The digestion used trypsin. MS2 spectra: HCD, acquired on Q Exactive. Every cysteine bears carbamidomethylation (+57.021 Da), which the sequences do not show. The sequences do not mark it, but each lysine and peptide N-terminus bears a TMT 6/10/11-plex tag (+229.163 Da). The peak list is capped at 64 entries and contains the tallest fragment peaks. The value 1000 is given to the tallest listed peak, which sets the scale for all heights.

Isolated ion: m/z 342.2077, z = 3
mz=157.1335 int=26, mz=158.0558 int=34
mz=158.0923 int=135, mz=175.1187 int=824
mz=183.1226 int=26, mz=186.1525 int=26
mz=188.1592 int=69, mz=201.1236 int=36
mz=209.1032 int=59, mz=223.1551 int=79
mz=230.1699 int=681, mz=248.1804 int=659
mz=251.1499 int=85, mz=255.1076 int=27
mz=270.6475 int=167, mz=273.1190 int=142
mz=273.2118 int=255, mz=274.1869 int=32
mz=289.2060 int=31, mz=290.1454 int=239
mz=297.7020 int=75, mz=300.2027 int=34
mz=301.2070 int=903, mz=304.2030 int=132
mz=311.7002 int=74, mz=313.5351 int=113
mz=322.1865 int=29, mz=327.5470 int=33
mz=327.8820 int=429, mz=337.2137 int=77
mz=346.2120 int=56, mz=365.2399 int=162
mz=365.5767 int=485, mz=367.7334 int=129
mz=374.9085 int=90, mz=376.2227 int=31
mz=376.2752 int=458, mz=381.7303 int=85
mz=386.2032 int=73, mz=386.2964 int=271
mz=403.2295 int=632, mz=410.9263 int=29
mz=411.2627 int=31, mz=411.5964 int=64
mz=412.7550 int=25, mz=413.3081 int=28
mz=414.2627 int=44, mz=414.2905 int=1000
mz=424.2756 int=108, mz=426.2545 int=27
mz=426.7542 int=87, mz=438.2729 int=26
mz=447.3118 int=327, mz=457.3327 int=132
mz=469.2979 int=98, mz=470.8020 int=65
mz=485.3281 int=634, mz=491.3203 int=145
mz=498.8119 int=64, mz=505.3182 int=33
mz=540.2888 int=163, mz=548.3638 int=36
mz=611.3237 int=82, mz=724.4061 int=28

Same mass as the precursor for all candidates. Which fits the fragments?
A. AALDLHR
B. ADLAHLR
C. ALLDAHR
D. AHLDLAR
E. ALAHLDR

Result: E, ALAHLDR. Number of matched b and y ions: 6 for A, 3 for B, 5 for C, 4 for D and 11 for E.

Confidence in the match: 99%
Peak annotations: y1+ +R = 175.1187 | y2+ +D = 290.1454 | y3+ +L = 403.2295 | y4+ +H = 540.2888 | y4++ = 270.6475 | y5+ +A = 611.3237 | y6+ +L = 724.4061 | b1+ +A = 301.2070 | b2+ +L = 414.2905 | b3+ +A = 485.3281 | b4++ +H = 311.7002 | y1-NH3+ = 158.0923 | y2-NH3+ = 273.1190 | y3-NH3+ = 386.2032 | a1+ = 273.2118 | a2+ = 386.2964 | a3+ = 457.3327 | int. AH = 209.1032 | int. HL-CO = 223.1551 | int. HL = 251.1499 | int. LAH = 322.1865 | tag ion = 230.1699